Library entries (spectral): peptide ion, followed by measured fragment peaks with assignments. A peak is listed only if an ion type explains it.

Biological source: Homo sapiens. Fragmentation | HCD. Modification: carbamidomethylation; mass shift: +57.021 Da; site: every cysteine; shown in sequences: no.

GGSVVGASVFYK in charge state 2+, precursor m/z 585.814
120.082 (8%) <immonium F>
129.103 (8%) <y1-H2O>
130.087 (4%) <y1-NH3>
136.076 (12%) <immonium Y>
147.113 (9%) <y1>
159.113 (7%) <internal SV-CO>
169.098 (2%) <internal SV-H2O>
171.149 (5%) <internal VV-CO>
184.072 (10%) <b3-H2O>
187.108 (4%) <internal SV>
199.145 (4%) <internal VV>
202.083 (16%) <b3>
273.156 (15%) <a4>
283.141 (43%) <b4-H2O>
301.151 (24%) <b4>
310.177 (15%) <y2>
315.167 (5%) <internal VGAS>
327.202 (3%) <internal VVGA>
372.226 (9%) <a5>
382.209 (12%) <b5-H2O>
400.219 (5%) <b5>
457.246 (23%) <b6>
556.314 (5%) <y4>
643.345 (12%) <y5>
714.383 (12%) <b9>
771.405 (100%) <y7>
870.474 (82%) <y8>
Certainty: confident

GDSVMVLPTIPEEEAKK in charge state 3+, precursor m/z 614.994
129.103 (9%) <y1-H2O>
130.088 (2%) <y1-NH3>
145.062 (5%) <a2>
147.114 (5%) <y1>
159.114 (17%) <internal SV-CO>
171.114 (5%) <internal PT-CO>
173.057 (11%) <b2>
181.098 (15%) <internal PT-H2O>
185.166 (7%) <internal VL-CO>
187.109 (7%) <internal SV>
199.109 (19%) <internal PT>
200.140 (2%) <internal AK>
203.123 (23%) <internal VM-CO>
211.145 (4%) <internal LP>
213.162 (2%) <internal VL>
227.104 (6%) <internal PE>
231.118 (41%) <internal VM>
232.095 (2%) <a3>
242.078 (22%) <b3-H2O>
260.089 (23%) <b3>
294.183 (16%) <internal LPT-H2O>
312.194 (11%) <internal LPT>
318.149 (7%) <internal SVM>
330.187 (4%) <internal VMV>
331.164 (5%) <a4>
341.148 (20%) <b4-H2O>
344.201 (8%) <internal MVL>
346.246 (4%) <y3>
356.146 (7%) <internal PEE>
359.158 (5%) <b4>
415.719 (21%) <y7++>
417.219 (5%) <internal SVMV>
485.190 (10%) <internal PEEE>
556.232 (9%) <internal PEEEA>
562.308 (2%) <y10-H2O++>
571.314 (50%) <y10++>
604.334 (7%) <y5>
627.855 (14%) <y11++>
628.359 (20%) <y11++ 13C>
742.909 (4%) <y13++>
812.418 (4%) <y7-H2O>
830.431 (100%) <y7>
943.515 (11%) <y8>
1044.560 (12%) <y9>
1123.601 (4%) <y10-H2O>
1141.617 (56%) <y10>
1254.698 (6%) <y11>
Certainty: confident